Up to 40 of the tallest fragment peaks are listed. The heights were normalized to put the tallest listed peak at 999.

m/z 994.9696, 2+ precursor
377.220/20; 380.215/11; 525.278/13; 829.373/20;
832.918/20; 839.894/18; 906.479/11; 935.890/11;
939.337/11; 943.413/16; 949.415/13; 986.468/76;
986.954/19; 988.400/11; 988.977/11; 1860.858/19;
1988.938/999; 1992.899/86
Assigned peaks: y3 (377.220), parent-NH3(2+) (986.468), y15 (1860.858), parent (1988.938)
Likeliest peptide: KPTVTIEYC(cam)EEDFVMK
Conf.: toss-up, 60%
Other contenders: none found
Observed mass: 1987.925 Da

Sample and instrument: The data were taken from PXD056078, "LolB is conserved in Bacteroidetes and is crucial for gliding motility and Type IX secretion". Sample origin: Flavobacterium johnsoniae. The protein sample was treated with trypsin for digestion. Acquired on timsTOF Pro.